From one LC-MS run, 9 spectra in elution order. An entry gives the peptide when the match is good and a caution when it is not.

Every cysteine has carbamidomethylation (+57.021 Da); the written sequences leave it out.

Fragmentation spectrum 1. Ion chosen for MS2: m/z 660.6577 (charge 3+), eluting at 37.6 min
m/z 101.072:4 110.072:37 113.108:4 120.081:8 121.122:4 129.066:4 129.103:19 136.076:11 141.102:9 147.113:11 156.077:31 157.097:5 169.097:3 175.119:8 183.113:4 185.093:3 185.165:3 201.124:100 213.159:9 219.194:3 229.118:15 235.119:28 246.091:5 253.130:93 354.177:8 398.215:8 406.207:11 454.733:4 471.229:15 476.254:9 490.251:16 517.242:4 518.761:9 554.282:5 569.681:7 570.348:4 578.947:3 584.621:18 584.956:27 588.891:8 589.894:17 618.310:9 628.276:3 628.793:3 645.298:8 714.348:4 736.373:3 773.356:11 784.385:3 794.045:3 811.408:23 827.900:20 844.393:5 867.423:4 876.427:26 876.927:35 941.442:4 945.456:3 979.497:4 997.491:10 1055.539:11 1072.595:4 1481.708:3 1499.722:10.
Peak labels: y1 +H = 156.08, y2 +P = 253.13, y3 +T = 354.18, y4 +Y = 517.24, y5 +Q = 645.30, y7 +GA = 773.36, y8 +A = 844.39, y9 +P = 941.44, y9++ = 471.23, y16++ = 784.39, y17++ +S = 827.90, y18++ +P = 876.43, y18+++ = 584.62, b2 +DL = 229.12, y2-H2O = 235.12, y5-NH3 = 628.28, y18-H2O++ = 867.42, a2 = 201.12, internal AG = 129.07, internal PA-CO = 141.10, internal PS-CO = 157.10, internal PA = 169.10, internal PS = 185.09, internal PSGR = 398.22, Q immonium = 101.07, H immonium = 110.07, Y immonium = 136.08, y18+++ iso1 = 584.96, y18++ iso1 = 876.93
Assignment: DLPSGRPGTTGPAGAQYTPH
Conf.: 0.99

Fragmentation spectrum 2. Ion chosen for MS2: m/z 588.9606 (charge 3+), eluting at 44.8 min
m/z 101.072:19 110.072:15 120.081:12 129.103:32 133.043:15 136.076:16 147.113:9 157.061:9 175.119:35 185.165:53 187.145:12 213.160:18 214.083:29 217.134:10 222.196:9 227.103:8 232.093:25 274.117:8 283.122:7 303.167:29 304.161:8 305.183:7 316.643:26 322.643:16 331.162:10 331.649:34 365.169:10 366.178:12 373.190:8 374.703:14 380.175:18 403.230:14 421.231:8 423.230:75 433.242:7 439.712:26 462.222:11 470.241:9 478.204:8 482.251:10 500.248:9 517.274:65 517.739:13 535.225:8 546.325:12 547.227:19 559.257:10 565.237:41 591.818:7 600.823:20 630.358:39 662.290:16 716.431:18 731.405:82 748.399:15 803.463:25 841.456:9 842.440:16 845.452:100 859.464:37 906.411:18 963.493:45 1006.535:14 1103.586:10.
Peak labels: y1 +R = 175.12, y2 +E = 304.16, y3 +V = 403.23, y4 +N = 517.27, y5 +I = 630.36, y6 +T = 731.41, y7 +Q = 859.46, y8 +F = 1006.54, y9 +P = 1103.59, y10++ +P = 600.82, b2 +PE = 227.10, b4 +NH = 478.20, b5 +S = 565.24, b5++ = 283.12, b6 +P = 662.29, b6++ = 331.65, b7++ +P = 380.18, b8 +F = 906.41, b9++ +Q = 517.74, y4-NH3 = 500.25, y7-H2O = 841.46, y7-NH3 = 842.44, y7-H2O++ = 421.23, y10-H2O++ = 591.82, b5-H2O = 547.23, b5-H2O++ = 274.12, b6-H2O++ = 322.64, b10-H2O++ = 559.26, internal PFQ = 373.19, internal PPFQ = 470.24, Q immonium = 101.07, H immonium = 110.07, F immonium = 120.08
Assignment: PENHSPPFQTINVER
Conf.: 0.99

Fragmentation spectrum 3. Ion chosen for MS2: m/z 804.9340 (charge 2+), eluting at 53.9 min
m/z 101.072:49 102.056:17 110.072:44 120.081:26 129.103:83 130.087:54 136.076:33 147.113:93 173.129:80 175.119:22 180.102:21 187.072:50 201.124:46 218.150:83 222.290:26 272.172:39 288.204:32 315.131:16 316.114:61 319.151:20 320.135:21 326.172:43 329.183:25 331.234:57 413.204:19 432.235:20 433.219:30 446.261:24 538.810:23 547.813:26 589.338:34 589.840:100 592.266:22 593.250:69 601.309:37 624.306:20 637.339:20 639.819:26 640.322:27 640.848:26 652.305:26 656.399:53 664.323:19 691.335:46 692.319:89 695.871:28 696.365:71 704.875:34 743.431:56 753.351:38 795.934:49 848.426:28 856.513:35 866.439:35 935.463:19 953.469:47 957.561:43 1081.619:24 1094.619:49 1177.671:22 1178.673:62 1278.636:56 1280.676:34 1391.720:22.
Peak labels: y1 +K = 147.11, y2 +A = 218.15, y3 +L = 331.23, y4 +D = 446.26, y6 +PL = 656.40, y7 +S = 743.43, y8 +I = 856.51, y9 +T = 957.56, y10 +H = 1094.62, y10++ = 547.81, y12 +GQ[Deamidated] = 1280.68, y12++ = 640.85, y13++ +Q = 704.88, b2 +SI = 201.12, b3 +Q = 329.18, b6 +GQ[Deamidated]H = 652.31, b7 +T = 753.35, b8 +I = 866.44, b9 +S = 953.47, b12 +PLD = 1278.64, b12++ = 639.82, b13 +L = 1391.72, b13++ = 696.37, y1-H2O = 129.10, y1-NH3 = 130.09, y10-H2O++ = 538.81, y13-H2O++ = 695.87, b8-H2O = 848.43, b9-H2O = 935.46, a2 = 173.13, a6 = 624.31, p-H2O++ = 795.93, internal GQ[Deamidated] = 187.07, internal QGQ[Deamidated] = 315.13, internal PLD = 326.17, internal SPLD = 413.20, Q immonium = 101.07, H immonium = 110.07, b12++ iso1 = 640.32
Assignment: SIQGQ[Deamidated]HTISPLDLAK
Conf.: 0.99

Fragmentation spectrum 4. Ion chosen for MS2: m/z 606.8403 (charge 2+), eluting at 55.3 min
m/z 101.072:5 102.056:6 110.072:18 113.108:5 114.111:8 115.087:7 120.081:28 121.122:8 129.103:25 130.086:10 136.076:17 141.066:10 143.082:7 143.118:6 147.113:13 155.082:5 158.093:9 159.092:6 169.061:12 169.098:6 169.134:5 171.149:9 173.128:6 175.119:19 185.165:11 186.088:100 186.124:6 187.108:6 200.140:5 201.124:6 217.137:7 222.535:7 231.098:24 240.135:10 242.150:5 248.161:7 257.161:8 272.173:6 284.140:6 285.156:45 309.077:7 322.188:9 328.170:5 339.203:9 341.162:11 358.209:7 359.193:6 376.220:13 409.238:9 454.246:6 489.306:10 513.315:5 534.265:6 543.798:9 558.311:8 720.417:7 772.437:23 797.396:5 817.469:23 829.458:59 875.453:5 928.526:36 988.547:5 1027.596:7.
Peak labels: y1 +K = 147.11, y2 +T = 248.16, y3 +Q = 376.22, y4 +I = 489.31, y6 +PW = 772.44, y7 +G = 829.46, y8 +V = 928.53, y9 +V = 1027.60, b2 +AN = 186.09, b3 +V = 285.16, y1-H2O = 129.10, y1-NH3 = 130.09, y3-H2O = 358.21, y3-NH3 = 359.19, b2-NH3 = 169.06, a2 = 158.09, a3 = 257.16, internal GP = 155.08, internal IQ = 242.15, internal PW = 284.14, internal GPW = 341.16, internal GPWI = 454.25, Q immonium = 101.07, W immonium = 159.09
Assignment: ANVVGPWIQTK
Conf.: 0.99

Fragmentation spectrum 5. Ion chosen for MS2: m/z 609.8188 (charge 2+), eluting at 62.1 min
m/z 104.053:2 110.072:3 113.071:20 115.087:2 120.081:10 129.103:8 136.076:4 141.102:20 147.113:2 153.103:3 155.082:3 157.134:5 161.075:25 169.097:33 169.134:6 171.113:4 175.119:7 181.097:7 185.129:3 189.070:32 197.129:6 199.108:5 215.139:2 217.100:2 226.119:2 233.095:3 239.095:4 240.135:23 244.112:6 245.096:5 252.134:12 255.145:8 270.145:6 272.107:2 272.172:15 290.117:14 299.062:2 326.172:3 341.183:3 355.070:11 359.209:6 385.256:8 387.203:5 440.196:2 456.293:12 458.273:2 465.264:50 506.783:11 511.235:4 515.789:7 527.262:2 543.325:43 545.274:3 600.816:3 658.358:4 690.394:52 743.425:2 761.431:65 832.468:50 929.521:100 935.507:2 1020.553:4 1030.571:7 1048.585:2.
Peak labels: y1 +R = 175.12, y2 +P = 272.17, y3 +L = 385.26, y4 +A = 456.29, y5 +S = 543.33, y6 +F = 690.39, y7 +A = 761.43, y8 +A = 832.47, y9 +P = 929.52, y9++ = 465.26, y10 +T = 1030.57, y10++ = 515.79, b2 +GM = 189.07, b3 +T = 290.12, y2-NH3 = 255.15, y7-H2O = 743.43, y10-H2O++ = 506.78, b3-H2O = 272.11, b5-H2O = 440.20, b6-H2O = 511.24, a2 = 161.08, p-H2O++ = 600.82, internal PA-CO = 141.10, internal AL-CO = 157.13, internal PA = 169.10, internal TP-CO = 171.11, internal TP-H2O = 181.10, internal AL = 185.13, internal TP = 199.11, internal MT = 233.10, internal PAA = 240.14, internal TPA-H2O = 252.13, internal TPA = 270.15, internal TPAA = 341.18, internal PAAF = 387.20, internal PAAFSA = 545.27, M immonium = 104.05, F immonium = 120.08
Assignment: GMTPAAFSALPR
Conf.: 0.99

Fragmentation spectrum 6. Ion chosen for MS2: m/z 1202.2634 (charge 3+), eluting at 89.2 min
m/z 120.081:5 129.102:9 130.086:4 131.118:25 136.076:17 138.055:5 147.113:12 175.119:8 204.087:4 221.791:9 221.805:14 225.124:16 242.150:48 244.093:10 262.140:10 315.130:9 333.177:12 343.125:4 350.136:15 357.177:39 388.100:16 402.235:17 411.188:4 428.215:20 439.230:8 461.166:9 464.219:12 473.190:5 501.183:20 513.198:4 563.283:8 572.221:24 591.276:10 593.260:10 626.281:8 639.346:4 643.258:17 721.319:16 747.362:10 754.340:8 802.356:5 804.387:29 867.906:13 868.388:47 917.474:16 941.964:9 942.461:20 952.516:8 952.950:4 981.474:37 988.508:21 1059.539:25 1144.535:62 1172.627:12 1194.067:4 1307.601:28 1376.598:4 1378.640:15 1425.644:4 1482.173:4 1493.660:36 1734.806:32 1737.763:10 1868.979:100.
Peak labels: y1 +K = 147.11, y2 +D = 262.14, y3 +A = 333.18, y4 +M = 464.22, y5 +E = 593.26, y6 +Q = 721.32, y7 +F = 868.39, y8 +I = 981.47, y9 +Y = 1144.54, y10 +Y = 1307.60, y11 +A = 1378.64, y12 +D = 1493.66, y14 +LQ = 1734.81, y14++ = 867.91, y1-H2O = 129.10, y1-NH3 = 130.09, y13-H2O++ = 802.36, internal GGE = 244.09, internal QDA = 315.13, internal DAY = 350.14, internal LQD = 357.18, internal LQDA = 428.22, internal DAYY = 513.20, F immonium = 120.08, Y immonium = 136.08
Assignment: [Acetyl]-TLTQLATAWVSLATGGEKLQDAYYIFQEMADK
Conf.: 0.55
Other contenders: TLTQLATAWVSLATGGEK[Acetyl]LQDAYYIFQEMADK [0.35]

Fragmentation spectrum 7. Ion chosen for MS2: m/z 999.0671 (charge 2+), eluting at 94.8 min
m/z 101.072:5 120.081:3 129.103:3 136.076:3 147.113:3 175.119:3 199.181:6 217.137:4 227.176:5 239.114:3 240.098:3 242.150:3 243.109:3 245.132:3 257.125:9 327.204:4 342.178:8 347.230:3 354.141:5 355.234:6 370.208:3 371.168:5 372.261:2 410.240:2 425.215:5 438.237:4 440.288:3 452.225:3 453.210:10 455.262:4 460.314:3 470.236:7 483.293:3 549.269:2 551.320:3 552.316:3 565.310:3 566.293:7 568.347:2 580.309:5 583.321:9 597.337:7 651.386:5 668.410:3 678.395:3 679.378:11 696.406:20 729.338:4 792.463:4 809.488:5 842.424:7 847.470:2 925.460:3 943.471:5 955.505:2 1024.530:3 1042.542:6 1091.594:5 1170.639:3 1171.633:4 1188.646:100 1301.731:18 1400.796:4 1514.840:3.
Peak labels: y1 +K = 147.11, y3 +TV = 347.23, y4 +L = 460.31, y7 +CNL = 847.47, y9 +PF = 1091.59, y10 +P = 1188.65, y11 +I = 1301.73, y12 +V = 1400.80, y13 +N = 1514.84, b2 +LI = 227.18, b3 +Q = 355.23, b4 +Q = 483.29, b5 +N = 597.34, b6 +V = 696.41, b7 +I = 809.49, y1-H2O = 129.10, y10-H2O = 1170.64, b5-NH3 = 580.31, b6-H2O = 678.40, b6-NH3 = 679.38, b7-NH3 = 792.46, a2 = 199.18, a6 = 668.41, internal IQ = 242.15, internal QN = 243.11, internal QQ = 257.13, internal NVI = 327.20, internal QNV = 342.18, internal IQQ = 370.21, internal QQN = 371.17, internal QNVI = 455.26, internal QQNV = 470.24, internal PPFCNL = 729.34, Q immonium = 101.07, F immonium = 120.08, y10-H2O iso1 = 1171.63
Assignment: LIQQNVIPPFCNLLTVK
Conf.: 0.99

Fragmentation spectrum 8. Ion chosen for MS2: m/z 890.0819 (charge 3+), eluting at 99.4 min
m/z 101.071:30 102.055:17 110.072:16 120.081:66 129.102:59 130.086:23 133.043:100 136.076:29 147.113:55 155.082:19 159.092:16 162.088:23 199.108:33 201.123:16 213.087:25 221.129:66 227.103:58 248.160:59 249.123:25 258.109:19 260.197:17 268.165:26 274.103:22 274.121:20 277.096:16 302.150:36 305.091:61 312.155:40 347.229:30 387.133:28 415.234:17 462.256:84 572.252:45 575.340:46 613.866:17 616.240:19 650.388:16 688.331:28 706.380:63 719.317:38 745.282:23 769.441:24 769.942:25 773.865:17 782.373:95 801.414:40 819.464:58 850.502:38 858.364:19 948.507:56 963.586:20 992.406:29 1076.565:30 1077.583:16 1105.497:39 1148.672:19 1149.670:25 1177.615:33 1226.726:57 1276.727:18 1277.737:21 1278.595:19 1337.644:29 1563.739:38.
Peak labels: y1 +K = 147.11, y2 +T = 248.16, y3 +V = 347.23, y4 +D = 462.26, y5 +I = 575.34, y6 +M = 706.38, y7 +L = 819.46, y8 +E = 948.51, y9 +Q = 1076.57, y10 +T = 1177.62, y11 +C = 1337.64, y13 +PE = 1563.74, y13++ = 782.37, b3 +SGC = 305.09, b6 +PGL = 572.25, b7 +F = 719.32, b10 +SGE = 992.41, b11 +L = 1105.50, y1-H2O = 129.10, y1-NH3 = 130.09, y13-NH3++ = 773.87, a3 = 277.10, internal PG = 155.08, internal PE-CO = 199.11, internal VT = 201.12, internal PE = 227.10, internal QE = 258.11, internal PGL = 268.17, internal SGE = 274.10, internal PEC = 387.13, internal PGLF = 415.23, internal PECTQ = 616.24, internal PECTQE = 745.28, Q immonium = 101.07, E immonium = 102.06, F immonium = 120.08, C(cam) immonium = 133.04
Assignment: SGCPGLFSGELPECTQELMIDVTK
Conf.: 0.99

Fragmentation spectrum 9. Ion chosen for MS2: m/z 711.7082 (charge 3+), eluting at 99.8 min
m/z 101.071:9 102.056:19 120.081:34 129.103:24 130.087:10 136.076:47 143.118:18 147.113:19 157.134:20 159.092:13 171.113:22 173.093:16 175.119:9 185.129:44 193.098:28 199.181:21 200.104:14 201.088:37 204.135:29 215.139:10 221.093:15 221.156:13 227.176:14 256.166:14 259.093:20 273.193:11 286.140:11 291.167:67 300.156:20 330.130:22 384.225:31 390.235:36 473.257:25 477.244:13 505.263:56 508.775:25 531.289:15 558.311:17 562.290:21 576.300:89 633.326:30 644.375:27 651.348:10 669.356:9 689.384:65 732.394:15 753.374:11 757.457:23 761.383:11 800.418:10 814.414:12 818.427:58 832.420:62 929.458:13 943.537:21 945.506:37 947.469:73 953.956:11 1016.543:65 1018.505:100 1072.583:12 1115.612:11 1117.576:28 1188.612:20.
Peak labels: y1 +K = 147.11, y2 +G = 204.14, y3 +S = 291.17, y4 +V = 390.24, y5 +D = 505.26, y6 +A = 576.30, y7 +L = 689.38, y8 +E = 818.43, y9 +E = 947.47, y10 +A = 1018.51, y11 +V = 1117.58, y12 +A = 1188.61, y13++ +L = 651.35, b2 +LA = 185.13, b3 +A = 256.17, b4 +Q = 384.23, b7 +PST = 669.36, b8 +Y = 832.42, b9 +L = 945.51, b10 +A = 1016.54, b11 +V = 1115.61, y1-H2O = 129.10, y1-NH3 = 130.09, y8-H2O = 800.42, y9-H2O = 929.46, b8-H2O = 814.41, a2 = 157.13, internal AV-CO = 143.12, internal AV = 171.11, internal AE-CO = 173.09, internal AQ = 200.10, internal AE = 201.09, internal EE = 259.09, internal PST = 286.14, internal VAE = 300.16, internal AEE = 330.13, internal PSTYL = 562.29, internal PSTYLA = 633.33, Q immonium = 101.07, E immonium = 102.06, Y immonium = 136.08
Assignment: LAAQPSTYLAVAEELADVSGK
Conf.: 0.99

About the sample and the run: Material from Homo sapiens was analysed. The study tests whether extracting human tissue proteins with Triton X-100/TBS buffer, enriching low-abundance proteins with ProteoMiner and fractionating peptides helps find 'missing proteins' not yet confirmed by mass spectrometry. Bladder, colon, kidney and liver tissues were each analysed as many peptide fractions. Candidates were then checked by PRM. Conditions of this sample: material: kidney tissue; method: LC-MS/MS, Q Exactive HF. Ions fragmented via HCD.